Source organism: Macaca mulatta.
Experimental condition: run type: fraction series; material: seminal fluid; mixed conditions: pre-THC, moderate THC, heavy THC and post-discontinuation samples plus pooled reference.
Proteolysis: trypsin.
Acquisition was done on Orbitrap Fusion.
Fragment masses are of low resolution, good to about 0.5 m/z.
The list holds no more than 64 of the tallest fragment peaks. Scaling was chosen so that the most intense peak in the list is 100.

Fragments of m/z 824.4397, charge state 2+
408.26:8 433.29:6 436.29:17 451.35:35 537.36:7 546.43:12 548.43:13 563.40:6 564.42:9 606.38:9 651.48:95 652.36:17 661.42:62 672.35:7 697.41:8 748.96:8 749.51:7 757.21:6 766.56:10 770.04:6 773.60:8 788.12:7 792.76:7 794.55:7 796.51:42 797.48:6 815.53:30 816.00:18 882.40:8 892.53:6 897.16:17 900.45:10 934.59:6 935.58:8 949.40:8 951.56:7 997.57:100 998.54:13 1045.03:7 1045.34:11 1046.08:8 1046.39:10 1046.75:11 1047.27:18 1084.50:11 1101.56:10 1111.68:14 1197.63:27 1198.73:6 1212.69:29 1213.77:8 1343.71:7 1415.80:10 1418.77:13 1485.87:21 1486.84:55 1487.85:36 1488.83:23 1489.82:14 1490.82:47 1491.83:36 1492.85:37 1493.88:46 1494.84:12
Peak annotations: a1 at 408.26, y1-H2O at 433.29, b1 at 436.29, y1 at 451.35, b2 at 537.36, y2-H2O at 546.43, y2 at 564.42, y3 at 651.48, y3 iso1 at 652.36, b3 at 697.41, y4-NH3 at 749.51, y4 at 766.56, precursor-H2O²⁺ at 815.53, b5 at 882.40, y6-NH3 at 934.59, y6 at 951.56, b6 at 997.57, b6 iso1 at 998.54, b7 at 1084.50, y7 at 1111.68, b8 at 1197.63, b8 iso1 at 1198.73, y8 at 1212.69, y8 iso1 at 1213.77
Proposed peptide: (tmtpro)-MTC(cam)QGDSLK(tmtpro)
Estimated confidence: firm, 99%
Mods: a TMTpro tag on the N-terminus, carbamidomethylation on C3 and a TMTpro tag on K9; Explained intensity: 41%; Bonds covered: 7 of 8; Order not shown by the fragments: Q4-G5